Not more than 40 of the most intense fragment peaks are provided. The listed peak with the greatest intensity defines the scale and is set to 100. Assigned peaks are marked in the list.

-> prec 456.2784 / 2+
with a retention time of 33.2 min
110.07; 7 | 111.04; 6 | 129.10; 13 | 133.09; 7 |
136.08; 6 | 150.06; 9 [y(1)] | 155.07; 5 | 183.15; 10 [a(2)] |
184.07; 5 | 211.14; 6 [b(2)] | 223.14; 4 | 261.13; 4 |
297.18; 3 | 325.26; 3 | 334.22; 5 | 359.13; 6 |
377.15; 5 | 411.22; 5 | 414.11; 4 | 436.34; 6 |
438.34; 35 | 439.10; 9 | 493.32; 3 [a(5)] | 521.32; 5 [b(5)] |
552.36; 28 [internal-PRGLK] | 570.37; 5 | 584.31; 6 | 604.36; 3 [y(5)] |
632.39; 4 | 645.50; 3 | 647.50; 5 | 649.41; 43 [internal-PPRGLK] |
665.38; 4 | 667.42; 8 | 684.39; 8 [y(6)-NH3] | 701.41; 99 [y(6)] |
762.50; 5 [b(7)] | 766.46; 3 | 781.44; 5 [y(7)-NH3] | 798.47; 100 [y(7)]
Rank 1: IPPRGLKM
Estimated confidence: 0.65
Other possibilities: IPPRGKLM (confidence 0.30)
These differ by one swap of neighbours.

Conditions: Sample species: Homo sapiens. Sample details: material: lung tumor tissue; clinical group: non-small cell lung carcinoma; extract: MHC class I immunoprecipitation (W6/32), eluted peptides. Enzyme field: none; sample not digested. The spectra were recorded on orbitrap.